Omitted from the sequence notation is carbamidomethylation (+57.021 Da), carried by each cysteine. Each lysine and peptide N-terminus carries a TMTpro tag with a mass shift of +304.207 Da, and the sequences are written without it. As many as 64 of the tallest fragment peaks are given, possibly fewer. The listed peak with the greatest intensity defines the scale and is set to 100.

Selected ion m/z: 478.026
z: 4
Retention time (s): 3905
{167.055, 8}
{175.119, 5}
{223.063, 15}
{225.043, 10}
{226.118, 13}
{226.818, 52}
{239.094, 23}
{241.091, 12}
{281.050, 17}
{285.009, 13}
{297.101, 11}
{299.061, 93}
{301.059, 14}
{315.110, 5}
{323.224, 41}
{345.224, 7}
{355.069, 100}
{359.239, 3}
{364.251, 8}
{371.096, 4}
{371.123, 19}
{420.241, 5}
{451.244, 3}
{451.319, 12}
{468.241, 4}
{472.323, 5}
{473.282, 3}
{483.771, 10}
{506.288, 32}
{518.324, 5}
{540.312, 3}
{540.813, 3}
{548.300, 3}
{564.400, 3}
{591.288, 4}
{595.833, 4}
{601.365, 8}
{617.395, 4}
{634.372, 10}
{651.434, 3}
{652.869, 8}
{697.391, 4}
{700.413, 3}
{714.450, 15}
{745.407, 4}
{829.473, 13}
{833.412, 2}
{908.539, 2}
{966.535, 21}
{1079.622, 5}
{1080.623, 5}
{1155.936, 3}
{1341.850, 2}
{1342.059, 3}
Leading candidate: NSVPQIHDIELAIR, likely; alternatively NSVPQLHDIEIAIR, long shot
Leucine and isoleucine cannot be told apart here.
Marked peaks under the best match: y1 at 175.119, y3 at 359.239, y4 at 472.323, y5 at 601.365, y6 at 714.450, y7 at 829.473, y8 at 966.535, y8^2 at 483.771, y9 at 1079.622, y9^2 at 540.312, y11^2 at 652.869, b2 at 506.288, b7^2 at 540.813, y10-NH3^2 at 595.833, int PQIHD at 591.288, y9 iso1 at 1080.623

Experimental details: Species sampled: Bdellovibrio bacteriovorus HD100. Protease: trypsin. Source instrument: Orbitrap Fusion Lumos.